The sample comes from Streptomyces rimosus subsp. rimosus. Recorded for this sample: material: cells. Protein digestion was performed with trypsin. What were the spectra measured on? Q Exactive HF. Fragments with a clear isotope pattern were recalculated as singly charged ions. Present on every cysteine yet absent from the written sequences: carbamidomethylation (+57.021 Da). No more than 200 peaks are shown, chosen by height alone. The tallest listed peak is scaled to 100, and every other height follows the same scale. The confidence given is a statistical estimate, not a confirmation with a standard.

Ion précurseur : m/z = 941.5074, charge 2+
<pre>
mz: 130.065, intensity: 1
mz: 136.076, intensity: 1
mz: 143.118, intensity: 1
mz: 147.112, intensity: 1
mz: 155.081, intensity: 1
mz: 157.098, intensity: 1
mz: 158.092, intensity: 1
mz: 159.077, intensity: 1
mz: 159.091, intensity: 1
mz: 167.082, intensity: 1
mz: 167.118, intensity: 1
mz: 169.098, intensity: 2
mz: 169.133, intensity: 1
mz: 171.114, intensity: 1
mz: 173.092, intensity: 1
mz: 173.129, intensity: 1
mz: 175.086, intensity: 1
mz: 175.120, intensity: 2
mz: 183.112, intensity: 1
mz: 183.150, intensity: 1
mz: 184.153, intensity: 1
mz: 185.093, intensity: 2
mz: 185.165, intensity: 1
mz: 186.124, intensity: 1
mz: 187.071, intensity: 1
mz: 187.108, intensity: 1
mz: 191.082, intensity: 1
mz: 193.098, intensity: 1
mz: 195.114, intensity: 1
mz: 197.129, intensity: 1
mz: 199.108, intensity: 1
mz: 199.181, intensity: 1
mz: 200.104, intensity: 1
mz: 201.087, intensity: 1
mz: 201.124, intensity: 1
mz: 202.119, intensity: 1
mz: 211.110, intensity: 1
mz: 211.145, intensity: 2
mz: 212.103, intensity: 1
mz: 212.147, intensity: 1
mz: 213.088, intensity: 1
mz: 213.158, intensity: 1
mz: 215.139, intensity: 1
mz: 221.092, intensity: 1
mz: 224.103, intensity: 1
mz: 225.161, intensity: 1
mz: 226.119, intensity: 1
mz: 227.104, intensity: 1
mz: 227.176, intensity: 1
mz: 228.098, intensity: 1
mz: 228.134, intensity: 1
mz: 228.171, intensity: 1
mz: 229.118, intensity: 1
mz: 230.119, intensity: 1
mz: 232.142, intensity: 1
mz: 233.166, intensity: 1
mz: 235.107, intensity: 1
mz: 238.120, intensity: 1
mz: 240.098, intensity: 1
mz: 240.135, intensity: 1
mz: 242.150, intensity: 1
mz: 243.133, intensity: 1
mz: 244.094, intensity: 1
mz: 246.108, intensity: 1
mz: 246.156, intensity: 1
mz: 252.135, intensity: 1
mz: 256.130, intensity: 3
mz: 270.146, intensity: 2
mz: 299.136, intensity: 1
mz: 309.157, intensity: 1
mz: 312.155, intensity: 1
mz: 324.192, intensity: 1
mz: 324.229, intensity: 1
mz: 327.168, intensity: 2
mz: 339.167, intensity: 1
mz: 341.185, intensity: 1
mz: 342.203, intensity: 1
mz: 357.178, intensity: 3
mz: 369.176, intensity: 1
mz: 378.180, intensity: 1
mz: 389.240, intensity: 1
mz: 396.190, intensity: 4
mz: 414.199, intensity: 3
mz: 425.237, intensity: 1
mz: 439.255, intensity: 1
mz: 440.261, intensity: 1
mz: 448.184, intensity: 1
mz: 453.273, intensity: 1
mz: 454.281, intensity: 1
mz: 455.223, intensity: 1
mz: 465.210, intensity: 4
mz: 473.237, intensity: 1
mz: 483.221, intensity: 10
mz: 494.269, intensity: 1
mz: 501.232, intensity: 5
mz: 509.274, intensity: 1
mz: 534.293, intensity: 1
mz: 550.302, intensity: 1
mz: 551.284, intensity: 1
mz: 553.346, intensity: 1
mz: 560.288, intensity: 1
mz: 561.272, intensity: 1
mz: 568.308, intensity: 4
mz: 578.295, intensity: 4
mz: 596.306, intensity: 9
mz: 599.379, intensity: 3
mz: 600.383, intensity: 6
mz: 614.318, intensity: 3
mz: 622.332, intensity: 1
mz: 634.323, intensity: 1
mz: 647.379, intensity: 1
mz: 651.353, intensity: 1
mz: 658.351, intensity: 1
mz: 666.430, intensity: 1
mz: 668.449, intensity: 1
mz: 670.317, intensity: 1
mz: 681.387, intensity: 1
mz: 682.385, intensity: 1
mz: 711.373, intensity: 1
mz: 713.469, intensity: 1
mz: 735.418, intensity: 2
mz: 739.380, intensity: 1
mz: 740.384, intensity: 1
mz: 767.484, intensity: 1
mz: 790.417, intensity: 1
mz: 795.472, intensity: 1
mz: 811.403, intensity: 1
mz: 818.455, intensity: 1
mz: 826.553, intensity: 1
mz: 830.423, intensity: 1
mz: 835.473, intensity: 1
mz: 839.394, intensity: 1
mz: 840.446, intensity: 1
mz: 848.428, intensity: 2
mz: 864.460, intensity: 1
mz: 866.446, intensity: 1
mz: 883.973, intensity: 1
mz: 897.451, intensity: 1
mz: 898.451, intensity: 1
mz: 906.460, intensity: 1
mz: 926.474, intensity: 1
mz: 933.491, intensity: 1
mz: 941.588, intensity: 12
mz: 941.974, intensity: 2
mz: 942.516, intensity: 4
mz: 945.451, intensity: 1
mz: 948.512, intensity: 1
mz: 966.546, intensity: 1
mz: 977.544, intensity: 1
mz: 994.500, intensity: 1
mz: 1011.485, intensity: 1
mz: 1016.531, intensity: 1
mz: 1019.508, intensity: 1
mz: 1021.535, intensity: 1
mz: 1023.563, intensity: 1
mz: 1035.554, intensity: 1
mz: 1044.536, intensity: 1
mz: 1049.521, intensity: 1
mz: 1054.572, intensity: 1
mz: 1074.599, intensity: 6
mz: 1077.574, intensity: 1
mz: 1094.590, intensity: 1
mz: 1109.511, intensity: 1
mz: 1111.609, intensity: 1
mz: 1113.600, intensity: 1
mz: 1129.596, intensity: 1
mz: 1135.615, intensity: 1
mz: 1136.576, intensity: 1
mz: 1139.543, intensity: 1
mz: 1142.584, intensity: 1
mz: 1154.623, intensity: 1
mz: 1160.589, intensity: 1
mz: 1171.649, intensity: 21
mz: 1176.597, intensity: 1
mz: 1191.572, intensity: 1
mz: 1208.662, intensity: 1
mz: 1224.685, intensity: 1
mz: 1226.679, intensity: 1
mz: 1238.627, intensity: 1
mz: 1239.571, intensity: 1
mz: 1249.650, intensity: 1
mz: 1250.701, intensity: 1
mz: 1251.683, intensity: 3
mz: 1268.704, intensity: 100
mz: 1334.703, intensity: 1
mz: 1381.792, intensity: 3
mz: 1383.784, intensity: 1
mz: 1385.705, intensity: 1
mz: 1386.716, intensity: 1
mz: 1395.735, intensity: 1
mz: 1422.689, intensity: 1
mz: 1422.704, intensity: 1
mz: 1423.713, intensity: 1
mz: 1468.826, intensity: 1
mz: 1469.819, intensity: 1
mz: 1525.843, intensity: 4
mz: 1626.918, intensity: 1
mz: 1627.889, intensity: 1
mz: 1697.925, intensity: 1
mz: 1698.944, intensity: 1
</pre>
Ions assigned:
175.120 → y1 +R
246.156 → y2 +A
494.269 → y4 +TF
622.332 → y6 +GA
735.418 → y7 +L
864.460 → y8 +E
977.544 → y9 +I
1074.599 → y10 +P
1171.649 → y11 +P
1268.704 → y12 +P
1381.792 → y13 +I
1468.826 → y14 +S
1525.843 → y15 +G
1697.925 → y17 +AT
185.093 → b2 +SP
256.130 → b3 +A
357.178 → b4 +T
414.199 → b5 +G
501.232 → b6 +S
614.318 → b7 +I
711.373 → b8 +P
158.092 → y1-NH3
1154.623 → y11-NH3
1250.701 → y12-H2O
1251.683 → y12-NH3
167.082 → b2-H2O
238.120 → b3-H2O
339.167 → b4-H2O
396.190 → b5-H2O
483.221 → b6-H2O
596.306 → b7-H2O
790.417 → b9-H2O
1129.596 → b12-H2O
157.098 → a2
228.134 → a3
473.237 → a6
143.118 → LG-CO internal
155.081 → AT-H2O internal
159.077 → TG internal
167.118 → PP-CO internal
169.098 → PA internal
171.114 → LG internal
173.092 → AT internal
173.129 → SI-CO internal
183.112 → SI-H2O internal
183.150 → IP-CO internal
195.114 → PP internal
201.124 → SI internal
211.145 → IP internal
215.139 → IE-CO internal
228.098 → TGS-H2O internal
242.150 → LGA internal
243.133 → IE internal
246.108 → TGS internal
252.135 → PAT-H2O internal
270.146 → PAT internal
327.168 → PATG internal
453.273 → PIEL internal
534.293 → PPPIE internal
647.379 → PPPIEL internal
184.153 → IP-CO internal M+1
212.147 → IP internal M+1
1469.819 → y14 M+1
Potential peptides: {"SPATGSIPPPIELGATFAR": "very strong"}
PTMs: none
Molecular formula: C85H136N22O26
Precursor mass error: +0.3 ppm
Share of listed intensity explained: 71%
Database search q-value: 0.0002
From protein: Cystathionine gamma-synthase (metB3, A0ABY3ZDI7)
Location: 28-46
Order not fixed by the main ion series: S1-P2, G14-A15, T16-F17